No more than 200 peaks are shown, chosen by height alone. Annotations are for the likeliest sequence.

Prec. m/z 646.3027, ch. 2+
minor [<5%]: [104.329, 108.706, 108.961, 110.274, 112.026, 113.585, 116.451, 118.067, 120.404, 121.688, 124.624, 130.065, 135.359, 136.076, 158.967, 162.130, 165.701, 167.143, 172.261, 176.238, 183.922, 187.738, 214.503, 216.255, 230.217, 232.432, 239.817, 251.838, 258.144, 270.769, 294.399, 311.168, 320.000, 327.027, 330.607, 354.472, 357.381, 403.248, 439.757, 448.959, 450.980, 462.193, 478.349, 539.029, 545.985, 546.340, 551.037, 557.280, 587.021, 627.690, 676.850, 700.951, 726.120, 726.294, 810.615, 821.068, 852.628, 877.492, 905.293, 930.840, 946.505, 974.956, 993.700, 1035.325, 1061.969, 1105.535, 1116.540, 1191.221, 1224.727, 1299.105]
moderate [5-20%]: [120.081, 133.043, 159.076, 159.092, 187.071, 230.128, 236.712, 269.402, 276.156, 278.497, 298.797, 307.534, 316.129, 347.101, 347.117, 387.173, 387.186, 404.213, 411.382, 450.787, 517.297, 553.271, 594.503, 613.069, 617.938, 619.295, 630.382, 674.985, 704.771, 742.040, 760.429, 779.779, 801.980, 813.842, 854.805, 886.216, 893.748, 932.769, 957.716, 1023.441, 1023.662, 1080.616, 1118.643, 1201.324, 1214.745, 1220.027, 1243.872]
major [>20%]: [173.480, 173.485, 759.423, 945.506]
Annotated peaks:
mz,ion
276.156,y2
404.213,y3
517.297,y4
630.382,y5
759.423,y6
945.506,y7
1105.535,y8
553.271,y8++
187.071,b2
347.101,b3
258.144,y2-H2O
387.186,y3-NH3
159.076,a2
133.043,imm C(cam)
159.092,imm W
760.429,y6 isotope
946.505,y7 isotope
Plausible peptides: {"DAC[Carbamidomethyl]WELLQEK": "confident, 99%"}
Modifications: carbamidomethylation on C3; Molecular formula: C56H86N14O19S; Share of listed intensity explained: 22%; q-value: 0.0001; Protein: V-type proton ATPase subunit C (CHLRE_06g250250v5, A8HYU2); Species: Chlamydomonas reinhardtii; Neutral mass: 1290.591 Da

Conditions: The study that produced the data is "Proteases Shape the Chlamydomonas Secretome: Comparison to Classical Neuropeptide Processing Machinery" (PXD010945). The analysed material came from Chlamydomonas reinhardtii. Experimental condition: material: soluble secretome of mating gametes; extract: SDS-PAGE gel slice, tryptic digest. Peptides were produced with trypsin as the protease. The instrument was Orbitrap Fusion, and the fragmentation method was HCD.